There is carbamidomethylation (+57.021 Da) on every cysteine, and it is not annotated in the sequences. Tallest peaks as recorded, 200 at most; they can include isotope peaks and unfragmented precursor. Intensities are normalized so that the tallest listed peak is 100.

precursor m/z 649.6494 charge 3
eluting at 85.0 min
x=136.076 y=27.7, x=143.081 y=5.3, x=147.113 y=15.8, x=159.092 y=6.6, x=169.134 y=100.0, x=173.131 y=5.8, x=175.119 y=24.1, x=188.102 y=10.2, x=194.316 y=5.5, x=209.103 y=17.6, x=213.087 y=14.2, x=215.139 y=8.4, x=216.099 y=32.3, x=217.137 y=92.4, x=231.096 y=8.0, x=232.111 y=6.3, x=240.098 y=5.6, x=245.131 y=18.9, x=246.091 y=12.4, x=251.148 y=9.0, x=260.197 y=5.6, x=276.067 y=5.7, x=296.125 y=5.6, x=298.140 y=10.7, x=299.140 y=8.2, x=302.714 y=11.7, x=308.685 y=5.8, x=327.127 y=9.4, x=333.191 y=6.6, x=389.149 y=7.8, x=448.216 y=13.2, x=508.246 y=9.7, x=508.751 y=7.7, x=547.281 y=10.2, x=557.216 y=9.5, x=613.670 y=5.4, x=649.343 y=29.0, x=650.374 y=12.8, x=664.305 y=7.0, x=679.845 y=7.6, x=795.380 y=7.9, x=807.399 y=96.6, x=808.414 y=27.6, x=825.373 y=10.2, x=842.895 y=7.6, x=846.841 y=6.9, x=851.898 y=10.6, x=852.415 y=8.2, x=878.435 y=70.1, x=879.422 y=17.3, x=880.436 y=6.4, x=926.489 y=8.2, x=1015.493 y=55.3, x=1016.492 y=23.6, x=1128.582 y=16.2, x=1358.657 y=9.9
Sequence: IMNTETEIHAPYVSGER
Match confidence: 99%
Chemical formula: C83H131N23O29S
Monoisotopic mass: 1945.9204 Da
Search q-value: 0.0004
Taxon: Caenorhabditis elegans
Precursor neutral mass: 1945.926 Da
Order not shown by the fragments: I1-M2, N3-E5, T6-E7, P11-Y12, S14-E16
Matched peaks: y(7) = 807.399; a(2) = 217.137; y(8) = 878.435; y(9) = 1015.493; y(4)-NH3 2+ = 216.099; imm. Y = 136.076; y(1) = 175.119; y(9) iso1 = 1016.492; b(2) = 245.131; int HA = 209.103; y(10) = 1128.582; int TE-H2O = 213.087; y(4) = 448.216; int MN = 246.091; y(15) 2+ = 851.898; y(5) = 547.281; y(12) = 1358.657; y(9) 2+ = 508.246; int IH = 251.148; int TE = 231.096; y(9) 2+ iso1 = 508.751; y(12) 2+ = 679.845; y(15)-H2O 2+ = 842.895

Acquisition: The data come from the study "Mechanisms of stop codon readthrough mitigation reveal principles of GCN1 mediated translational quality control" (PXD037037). Species in the dataset: Caenorhabditis elegans and Homo sapiens. The sample was digested using trypsin. Instrument used: Q Exactive HF. Fragmentation used: HCD.